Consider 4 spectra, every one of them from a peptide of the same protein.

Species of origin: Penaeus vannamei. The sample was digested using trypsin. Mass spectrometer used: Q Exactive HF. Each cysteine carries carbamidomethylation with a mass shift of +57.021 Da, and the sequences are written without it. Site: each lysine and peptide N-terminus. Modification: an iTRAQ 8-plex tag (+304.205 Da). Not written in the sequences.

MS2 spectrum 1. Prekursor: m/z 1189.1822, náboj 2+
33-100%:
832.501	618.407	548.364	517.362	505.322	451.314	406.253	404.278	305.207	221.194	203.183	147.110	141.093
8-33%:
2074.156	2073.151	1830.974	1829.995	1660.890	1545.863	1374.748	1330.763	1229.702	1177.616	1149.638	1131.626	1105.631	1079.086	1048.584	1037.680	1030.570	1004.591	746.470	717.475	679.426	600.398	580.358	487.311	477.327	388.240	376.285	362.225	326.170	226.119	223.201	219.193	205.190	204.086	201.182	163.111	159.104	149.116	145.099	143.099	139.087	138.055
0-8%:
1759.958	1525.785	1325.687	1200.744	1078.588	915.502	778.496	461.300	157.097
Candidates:
1. TVLVDSEEYGKPK (confidence 0.99)
Peak identities:
305.207,cleaved tag
406.253,b1
451.314,y1
477.327,a2
487.311,b2-H2O
505.322,b2
548.364,y2
600.398,b3-H2O
618.407,b3
717.475,b4
832.501,b5
915.502,b11^2
1030.570,b7-H2O
1037.680,y4
1048.584,b7
1177.616,b8
1200.744,y5
1545.863,y8
1660.890,y9
1759.958,y10
1829.995,b11

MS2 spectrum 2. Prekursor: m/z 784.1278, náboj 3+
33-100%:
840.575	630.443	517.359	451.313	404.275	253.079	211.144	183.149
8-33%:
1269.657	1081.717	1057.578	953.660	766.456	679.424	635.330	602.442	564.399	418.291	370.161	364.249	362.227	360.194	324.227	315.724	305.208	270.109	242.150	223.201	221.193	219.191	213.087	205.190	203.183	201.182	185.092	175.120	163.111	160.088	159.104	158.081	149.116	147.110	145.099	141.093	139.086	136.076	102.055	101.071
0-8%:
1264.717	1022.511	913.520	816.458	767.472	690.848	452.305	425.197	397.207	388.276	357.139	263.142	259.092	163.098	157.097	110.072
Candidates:
1. VLLPLLQPDGSFSDLK (confidence 0.99)
Peak identities:
101.071,imm(Q)
305.208,cleaved tag
324.227,internal LLP
357.139,internal PDGS
404.275,b1
451.313,y1
517.359,b2
564.399,y2
602.442,a3
630.443,b3
635.330,y9^2
679.424,y3
690.848,y10-NH3^2
766.456,y4
840.575,b5
913.520,y5
953.660,b6
1057.578,y7
1081.717,b7
1269.657,y9

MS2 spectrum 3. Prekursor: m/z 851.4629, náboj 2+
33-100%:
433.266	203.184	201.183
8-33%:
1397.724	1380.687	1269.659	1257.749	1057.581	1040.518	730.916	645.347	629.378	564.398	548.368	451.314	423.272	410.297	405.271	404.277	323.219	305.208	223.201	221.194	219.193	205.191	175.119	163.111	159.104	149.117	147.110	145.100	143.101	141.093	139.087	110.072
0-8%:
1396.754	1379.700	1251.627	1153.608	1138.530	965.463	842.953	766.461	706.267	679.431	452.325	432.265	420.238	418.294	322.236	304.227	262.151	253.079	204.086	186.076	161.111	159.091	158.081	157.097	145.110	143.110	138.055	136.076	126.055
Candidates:
1. QPDGSFSDLK (confidence 0.99)
Peak identities:
405.271,a1
433.266,b1
451.314,y1
564.398,y2
645.347,b3
679.431,y3
766.461,y4
842.953,parent-NH3^2
1057.581,y7
1138.530,b8
1251.627,b9
1269.659,y9

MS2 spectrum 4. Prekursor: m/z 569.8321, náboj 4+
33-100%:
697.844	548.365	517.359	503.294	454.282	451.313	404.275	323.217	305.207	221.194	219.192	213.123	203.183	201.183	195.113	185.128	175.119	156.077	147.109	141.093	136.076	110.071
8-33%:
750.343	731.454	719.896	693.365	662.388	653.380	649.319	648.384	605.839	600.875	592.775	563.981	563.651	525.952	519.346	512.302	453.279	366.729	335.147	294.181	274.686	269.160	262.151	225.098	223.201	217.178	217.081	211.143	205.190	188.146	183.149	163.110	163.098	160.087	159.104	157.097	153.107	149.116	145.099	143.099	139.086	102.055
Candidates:
1. VLVDSEEYGKPK (confidence 0.99)
Peak identities:
102.055,imm(E)
136.076,imm(Y)
274.686,y2^2
305.207,cleaved tag
404.275,b1
451.313,y1
517.359,b2
519.346,y4^2
548.365,y2
600.875,y5^2
731.454,b4

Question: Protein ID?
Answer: Protein containing Polysaccharide lyase family 8, central (C7M84_023749, A0A3R7QLT7).

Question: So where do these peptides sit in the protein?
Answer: VLLPLLQPDGSFSDLK (49-64), QPDGSFSDLK (55-64), TVLVDSEEYGKPK (410-422), VLVDSEEYGKPK (411-422).

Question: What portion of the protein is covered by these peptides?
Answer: 4%, that is 29 of 738 residues.